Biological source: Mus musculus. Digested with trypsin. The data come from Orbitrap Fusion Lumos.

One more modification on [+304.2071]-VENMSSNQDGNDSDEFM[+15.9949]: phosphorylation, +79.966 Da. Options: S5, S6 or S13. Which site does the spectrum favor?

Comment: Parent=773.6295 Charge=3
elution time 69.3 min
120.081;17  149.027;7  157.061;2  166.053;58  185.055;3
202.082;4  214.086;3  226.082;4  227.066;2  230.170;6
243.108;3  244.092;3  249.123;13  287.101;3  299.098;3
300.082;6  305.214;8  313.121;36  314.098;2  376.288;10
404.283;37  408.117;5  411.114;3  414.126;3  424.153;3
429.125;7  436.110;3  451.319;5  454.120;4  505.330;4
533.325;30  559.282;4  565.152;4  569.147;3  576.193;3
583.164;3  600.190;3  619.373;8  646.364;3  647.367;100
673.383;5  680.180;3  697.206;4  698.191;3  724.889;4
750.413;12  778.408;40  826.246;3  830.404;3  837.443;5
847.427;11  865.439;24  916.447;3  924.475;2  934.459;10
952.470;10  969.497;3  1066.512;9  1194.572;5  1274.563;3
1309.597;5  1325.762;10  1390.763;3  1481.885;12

The position is S13, as in [+304.2071]-VENMSSNQDGNDS[+79.9663]DEFM[+15.9949]. Agreement with b6 at 952.470, b7 at 1066.512 and b8 at 1194.572 is found for S13 but not for S6. Judged by b5 at 865.439, b6 at 952.470 and b7 at 1066.512, the fit is to S13 and not to S5.

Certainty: 0.99
Peak identities: 120.081: Imm-F | 166.053: y1 | 202.082: SN internal | 226.082: EN-H2O internal | 243.108: NQ internal | 244.092: EN internal | 249.123: y2-CH4SO | 305.214: cleaved tag | 313.121: y2 | 376.288: a1 | 404.283: b1 | 424.153: y3-H2O | 505.330: a2 | 533.325: b2 | 619.373: a3 | 647.367: b3 | 750.413: a4 | 778.408: b4 | 837.443: a5 | 847.427: b5-H2O | 865.439: b5 | 924.475: a6 | 934.459: b6-H2O | 952.470: b6 | 1066.512: b7 | 1194.572: b8 | 1309.597: b9